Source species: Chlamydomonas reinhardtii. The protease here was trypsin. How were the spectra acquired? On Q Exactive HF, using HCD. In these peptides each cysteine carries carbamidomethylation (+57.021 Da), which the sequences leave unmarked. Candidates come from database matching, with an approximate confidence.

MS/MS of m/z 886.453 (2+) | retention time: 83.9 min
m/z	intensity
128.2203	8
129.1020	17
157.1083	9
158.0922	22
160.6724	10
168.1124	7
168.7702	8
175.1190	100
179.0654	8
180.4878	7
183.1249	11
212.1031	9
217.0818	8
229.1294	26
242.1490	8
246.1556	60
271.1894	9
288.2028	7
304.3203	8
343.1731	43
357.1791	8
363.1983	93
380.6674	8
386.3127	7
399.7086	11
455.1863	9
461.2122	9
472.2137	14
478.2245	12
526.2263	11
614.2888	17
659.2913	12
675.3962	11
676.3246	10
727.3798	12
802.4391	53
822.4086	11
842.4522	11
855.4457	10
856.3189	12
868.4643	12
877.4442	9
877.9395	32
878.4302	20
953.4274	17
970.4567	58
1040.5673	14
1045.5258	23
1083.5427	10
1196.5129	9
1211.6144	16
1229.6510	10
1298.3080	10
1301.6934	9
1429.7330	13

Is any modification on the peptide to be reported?
No reportable modification.

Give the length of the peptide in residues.
A total of 17 residues.

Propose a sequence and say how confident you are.
RADEAAIAGDIQVSEAR
Estimated confidence: confident
Other contenders: none

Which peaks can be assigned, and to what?
175.1190 y1
246.1556 y2
970.4567 b10
802.4391 y7
343.1731 b3
877.9395 p-NH3(2+)
229.1294 y2-NH3
1045.5258 y10
158.0922 y1-NH3
614.2888 b6
953.4274 b10-NH3
1211.6144 b12
472.2137 b4
1429.7330 y14
727.3798 b7
526.2263 b5-NH3
399.7086 b8(2+)
1229.6510 y12
1083.5427 b11
455.1863 b4-NH3
157.1083 y1-H2O
877.4442 p-H2O(2+)
357.1791 int(DIQ)
242.1490 int(IQ)
217.0818 int(SE)

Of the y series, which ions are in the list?
y1, y2, y7, y10, y12 and y14.

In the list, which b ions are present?
b3, b4, b6, b7, b8, b10, b11 and b12.